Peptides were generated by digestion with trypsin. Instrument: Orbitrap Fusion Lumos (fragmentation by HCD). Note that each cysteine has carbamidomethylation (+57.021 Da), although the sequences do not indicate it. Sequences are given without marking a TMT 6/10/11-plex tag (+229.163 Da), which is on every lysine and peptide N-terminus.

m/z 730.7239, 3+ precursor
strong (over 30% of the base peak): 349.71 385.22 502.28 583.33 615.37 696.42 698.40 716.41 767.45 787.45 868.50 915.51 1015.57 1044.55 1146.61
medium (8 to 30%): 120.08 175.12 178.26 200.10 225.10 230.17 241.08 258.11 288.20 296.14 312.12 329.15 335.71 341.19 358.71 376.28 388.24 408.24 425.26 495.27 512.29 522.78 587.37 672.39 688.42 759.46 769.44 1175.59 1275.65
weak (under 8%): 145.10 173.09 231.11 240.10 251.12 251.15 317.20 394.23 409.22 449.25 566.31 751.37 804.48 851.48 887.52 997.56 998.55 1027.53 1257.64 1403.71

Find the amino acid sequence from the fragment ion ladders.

The neutral mass is 2189.150 Da for the 3+ precursor at m/z 730.7239.

In the y series, reading runs from the C-terminus and begins at water plus a proton (19.018):
y1 175.12: +156.10 = R
y2 288.20: +113.08 = L/I
y3 425.26: +137.06 = H
y4 512.29: +87.03 = S
y5 583.33: +71.04 = A
y6 696.42: +113.09 = L/I
y7 767.45: +71.03 = A
y8 868.50: +101.05 = T
y9 1015.57: +147.07 = F
y10 1146.61: +131.04 = M
y11 1275.65: +129.04 = E
y12 1403.71: +128.06 = Q
Whole peptide (MH+) minus the last y ion: 786.45 = an unresolved gap

b ladder as read from the N-terminus, with a proton (1.007) as the base:
b1 317.20: +316.19 = S with the terminal +229.16
b2 388.24: +71.04 = A
b3 502.28: +114.04 = N
b4 615.37: +113.09 = L/I
b5 716.41: +101.04 = T
b6 787.45: +71.04 = A
b7 915.51: +128.06 = Q
b8 1044.55: +129.04 = E
b9 1175.59: +131.04 = M

Peptide: SANLTAQEMFTALASHIR | calculated mass: 2189.147 Da. The mass differences alone cannot distinguish L from I.

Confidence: 99%
Labelled peaks: y1 +R at 175.12 | y2 +I at 288.20 | y3 +H at 425.26 | y4 +S at 512.29 | y5 +A at 583.33 | y6 +L at 696.42 | y7 +A at 767.45 | y8 +T at 868.50 | y9 +F at 1015.57 | y10 +M at 1146.61 | y11 +E at 1275.65 | y12 +Q at 1403.71 | b1 +S at 317.20 | b2 +A at 388.24 | b3 +N at 502.28 | b4 +L at 615.37 | b5 +T at 716.41 | b6 +A at 787.45 | b7 +Q at 915.51 | b8 +E at 1044.55 | b9 +M at 1175.59 | y3-NH3 at 408.24 | y4-NH3 at 495.27 | y5-NH3 at 566.31 | y8-NH3 at 851.48 | y9-H2O at 997.56 | y9-NH3 at 998.55 | y11-H2O at 1257.64 | b5-H2O at 698.40 | b6-H2O at 769.44 | b8-NH3 at 1027.53 | a4 at 587.37 | a5 at 688.42 | a6 at 759.46 | a7 at 887.52 | int(TA-CO) at 145.10 | int(TA) at 173.09 | int(AQ) at 200.10 | int(SH) at 225.10 | int(QE-H2O) at 240.10 | int(HI) at 251.15 | int(QE) at 258.11 | int(ASH) at 296.14 | int(AQE) at 329.15 | int(LASH) at 409.22 | immonium F at 120.08 | tag ion at 230.17